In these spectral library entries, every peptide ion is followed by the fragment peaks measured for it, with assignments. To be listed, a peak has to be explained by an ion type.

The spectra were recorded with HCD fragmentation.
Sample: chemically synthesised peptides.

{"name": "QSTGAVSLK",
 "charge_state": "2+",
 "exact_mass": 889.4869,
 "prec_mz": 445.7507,
 "masses": [101.071,129.066,129.102,130.086,147.113,173.128,188.103,198.087,199.071,201.123,215.139,216.097,260.197,329.200,338.205,347.229,357.141,428.177,436.747,517.335,526.262,527.248,574.356,613.293,675.404,726.378,762.436],
 "heights": [26,21,76,29,107,36,17,25,26,25,61,44,33,49,97,175,92,84,999,75,17,25,218,26,155,17,57],
 "ann": ["a1","internal GA","y1-H2O","y1-NH3","y1","internal SL-CO","a2","b2-H2O","b2-NH3","internal SL","y4-NH3++","b2","y2","y7-H2O++","y7++","y3","b4-NH3","b5-NH3","precursor-H2O++","y5","b6-H2O","b6-NH3","y6","b7-H2O","y7","b8-H2O","y8"]}
Match probability: 99%

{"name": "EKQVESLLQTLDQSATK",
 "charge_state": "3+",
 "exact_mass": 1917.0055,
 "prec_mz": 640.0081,
 "masses": [129.102,130.087,147.113,173.128,187.144,201.123,212.103,215.139,228.134,229.118,230.113,240.134,242.150,244.092,248.161,258.145,312.155,319.198,330.165,357.176,368.192,386.203,406.230,467.260,485.270,487.252,516.278,517.262,534.289,596.304,614.315,631.305,649.314,683.336,701.344,762.400,786.440,796.421,814.431,845.436,863.447,909.505,927.516,973.494,974.481,991.505,1086.578,1104.583],
 "heights": [428,98,184,111,151,143,98,78,70,73,63,277,190,70,239,99,75,165,82,119,118,134,307,118,98,282,98,164,416,92,96,62,999,188,162,604,69,334,441,110,909,104,156,192,408,292,70,69],
 "ann": ["y1-H2O","y1-NH3","y1","internal SL-CO","internal TL-CO","internal SL","internal QT-H2O","internal TL","internal QV","internal VE","internal QT","b2-H2O","internal LQ","internal DQ","y2","b2","internal ESL-H2O","y3","internal ESL","internal QVE","b3-H2O","b3","y4","b4-H2O","b4","y9-H2O++","y5-H2O","y5-NH3","y5","b5-H2O","b5","y6-H2O","y6","b6-H2O","b6","y7","a7","b7-H2O","b7","y8-H2O","y8","b8-H2O","b8","y9-H2O","y9-NH3","y9","y10-H2O","y10"]}
Match probability: 99%

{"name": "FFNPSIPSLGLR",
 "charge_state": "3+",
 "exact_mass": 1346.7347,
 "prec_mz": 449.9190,
 "masses": [120.081,157.097,167.081,175.119,185.092,212.103,262.119,267.149,280.166,295.146,298.177,312.695,321.700,345.225,409.184,458.310,461.281,506.249,518.299,527.332,545.343,575.258,593.273,624.383,642.393,689.339,824.506,842.519],
 "heights": [828,59,90,109,94,91,70,513,105,224,62,58,466,159,298,94,203,58,80,96,278,175,138,835,999,109,69,56],
 "ann": ["immonium F","internal PS-CO","internal PS-H2O","y1","internal PS","internal NP","internal FN","a2","internal PSI-H2O","b2","internal PSI","y6-H2O++","y6++","y3","b3","y4","y9-H2O++","b4","y10-H2O++","y5-H2O","y5","b5-H2O","b5","y6-H2O","y6","b6-NH3","y8-H2O","y8"]}
Match probability: 99%

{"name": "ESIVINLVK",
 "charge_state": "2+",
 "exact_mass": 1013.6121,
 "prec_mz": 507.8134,
 "masses": [130.086,147.113,173.129,185.165,189.087,199.071,201.123,213.160,217.082,228.134,246.181,312.155,327.203,330.166,341.218,343.234,359.265,399.776,401.239,411.224,429.234,440.287,443.291,456.281,473.308,524.308,569.364,586.392,638.351,685.460,751.435,798.545,885.577],
 "heights": [22,97,16,51,44,96,17,50,95,12,62,238,30,54,23,100,43,93,12,297,26,40,10,12,422,61,12,999,19,756,61,185,33],
 "ann": ["y1-NH3","y1","internal SI-CO","internal IV-CO","a2","b2-H2O","internal SI","internal IV","b2","internal IN","y2","b3-H2O","internal VIN","b3","internal INL","y6++","y3","y7++","a4","b4-H2O","b4","internal IVIN","y8++","y4-NH3","y4","b5-H2O","y5-NH3","y5","b6-H2O","y6","b7-H2O","y7","y8"]}
Match probability: 99%

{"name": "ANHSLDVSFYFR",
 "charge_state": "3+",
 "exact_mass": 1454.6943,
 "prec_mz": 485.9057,
 "masses": [110.072,120.081,136.076,158.092,175.119,187.108,207.113,225.099,235.108,243.130,252.108,306.120,311.138,316.663,319.648,322.187,323.147,382.184,392.167,393.151,398.170,410.179,412.696,453.208,468.224,495.271,505.252,523.263,615.292,620.278,621.265,632.319,638.289,701.340,702.332,709.368,719.351,737.358,806.380,818.417,824.391],
 "heights": [87,579,174,53,283,106,366,47,71,32,50,37,90,70,68,366,162,31,72,48,39,167,34,164,92,27,115,108,31,93,156,947,770,71,55,50,999,174,147,65,60],
 "ann": ["immonium H","immonium F","immonium Y","a2","y1","internal VS","internal SF-CO","internal HS","internal SF","y3++","internal NH","b3-NH3","b6-NH3++","y4++","b6++","y2","b3","a4","b4-H2O","b4-NH3","internal SFY","b4","b8++","internal HSLD","y3-NH3","a5","b5-H2O","b5","y4-NH3","b6-H2O","b6-NH3","y4","b6","y5-H2O","y5-NH3","a7","y5","b7","b8-H2O","y6","b8"]}
Match probability: 99%